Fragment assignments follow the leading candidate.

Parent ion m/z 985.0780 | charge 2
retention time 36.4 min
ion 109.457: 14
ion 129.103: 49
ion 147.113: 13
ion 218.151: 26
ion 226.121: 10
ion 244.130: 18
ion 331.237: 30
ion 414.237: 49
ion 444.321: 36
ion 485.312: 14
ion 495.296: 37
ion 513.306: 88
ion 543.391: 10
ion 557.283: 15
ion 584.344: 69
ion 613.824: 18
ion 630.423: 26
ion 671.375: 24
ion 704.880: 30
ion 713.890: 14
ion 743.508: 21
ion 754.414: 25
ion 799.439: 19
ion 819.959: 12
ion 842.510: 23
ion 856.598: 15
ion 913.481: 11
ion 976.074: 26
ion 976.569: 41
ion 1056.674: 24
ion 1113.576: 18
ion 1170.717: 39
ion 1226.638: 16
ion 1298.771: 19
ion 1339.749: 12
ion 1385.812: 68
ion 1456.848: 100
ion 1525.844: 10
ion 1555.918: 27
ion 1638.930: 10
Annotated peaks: y(1)-H2O 129.103 | y(1) 147.113 | y(2) 218.151 | int(DK) 244.130 | y(3) 331.237 | b(4) 414.237 | y(4) 444.321 | a(5) 485.312 | b(5)-H2O 495.296 | b(5) 513.306 | y(5) 543.391 | b(11)²⁺ 557.283 | b(6) 584.344 | b(12)²⁺ 613.824 | y(6) 630.423 | b(7) 671.375 | b(14)-H2O²⁺ 704.880 | b(14)²⁺ 713.890 | y(7) 743.508 | b(15)-H2O²⁺ 754.414 | b(8) 799.439 | b(16)²⁺ 819.959 | y(16)²⁺ 842.510 | y(8) 856.598 | b(9) 913.481 | precursor-H2O²⁺ 976.074 | precursor-NH3²⁺ 976.569 | y(10) 1056.674 | y(11) 1170.717 | b(12) 1226.638 | y(12) 1298.771 | y(13) 1385.812 | y(14) 1456.848 | b(15) 1525.844 | y(15) 1555.918 | b(16) 1638.930
Interpretation: LGDKVASQNAEILSVLLAK
Match probability: 0.99
Mods: none; Precursor error: +8.1 ppm; Backbone bonds with an ion: 15 of 18; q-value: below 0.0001; Protein match: Uridine kinase (C3Y92_01190, A0A4P6HHG7); Location: 110-128; Observed mass: 1968.141 Da; Order taken from the database: L1-D3, A10-E11

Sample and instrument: Sample details: material: cells; genotype: wild type; treatment: electron donor: ethanol; dose: 20 mM; medium: sulfate basal medium with cobalt and vitamin B12; time: mid-exponential phase. Protein digestion was performed with trypsin. How were the spectra acquired? On Orbitrap Exploris 480, using HCD.